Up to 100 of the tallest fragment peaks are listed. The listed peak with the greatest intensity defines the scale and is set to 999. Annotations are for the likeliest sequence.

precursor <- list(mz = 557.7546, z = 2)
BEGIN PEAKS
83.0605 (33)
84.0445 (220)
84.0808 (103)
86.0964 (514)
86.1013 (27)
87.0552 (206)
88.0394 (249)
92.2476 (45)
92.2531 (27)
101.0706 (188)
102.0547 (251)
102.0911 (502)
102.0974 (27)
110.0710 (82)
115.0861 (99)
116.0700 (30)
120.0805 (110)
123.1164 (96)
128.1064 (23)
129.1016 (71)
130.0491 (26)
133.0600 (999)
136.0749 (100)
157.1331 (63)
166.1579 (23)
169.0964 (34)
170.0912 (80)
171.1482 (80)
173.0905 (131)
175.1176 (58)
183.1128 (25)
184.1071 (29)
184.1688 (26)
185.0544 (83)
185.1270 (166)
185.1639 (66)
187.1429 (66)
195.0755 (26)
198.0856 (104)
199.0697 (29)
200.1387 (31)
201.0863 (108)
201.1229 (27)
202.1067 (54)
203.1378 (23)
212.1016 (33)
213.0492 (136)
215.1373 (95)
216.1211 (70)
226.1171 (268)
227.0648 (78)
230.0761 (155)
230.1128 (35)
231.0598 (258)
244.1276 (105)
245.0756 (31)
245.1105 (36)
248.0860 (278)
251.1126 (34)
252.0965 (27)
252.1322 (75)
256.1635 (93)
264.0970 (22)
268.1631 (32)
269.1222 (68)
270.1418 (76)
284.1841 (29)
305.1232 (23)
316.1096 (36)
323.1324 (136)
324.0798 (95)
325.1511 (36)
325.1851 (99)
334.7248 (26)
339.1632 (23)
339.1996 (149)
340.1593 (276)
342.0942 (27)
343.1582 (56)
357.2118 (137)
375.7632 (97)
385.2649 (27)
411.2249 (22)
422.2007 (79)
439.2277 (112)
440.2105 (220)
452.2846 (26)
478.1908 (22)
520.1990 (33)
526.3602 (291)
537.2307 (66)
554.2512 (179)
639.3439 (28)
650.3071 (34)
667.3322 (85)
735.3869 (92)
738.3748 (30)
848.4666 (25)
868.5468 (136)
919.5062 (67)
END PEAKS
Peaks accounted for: 84.0445 immonium E-H2O | 86.0964 immonium L/I | 87.0552 a1 | 88.0394 immonium D | 101.0706 immonium Q | 102.0547 immonium E | 133.0600 y1 | 184.1071 a2 | 195.0755 b2-NH3 | 212.1016 b2 | 230.0761 y2-H2O | 231.0598 y2-NH3 | 248.0860 y2 | 316.1096 internal AED | 323.1324 b3-NH3 | 325.1851 internal PQV | 340.1593 b3 | 343.1582 internal QVD | 422.2007 b4-NH3 | 439.2277 b4 | 440.2105 internal PQVD | 537.2307 b5-NH3 | 554.2512 b5 | 639.3439 a6 | 650.3071 b6-NH3 | 667.3322 b6 | 738.3748 b7
Suggested sequence: NPQVDIAEDN (near certain, 99%)
Error: +0.7 ppm; Explained intensity: 48%; Bond coverage: 8 of 9; Precursor neutral mass: 1113.495 Da; Specificity: one end was not made by the enzyme

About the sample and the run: Digested with trypsin. Fragmentation type: HCD.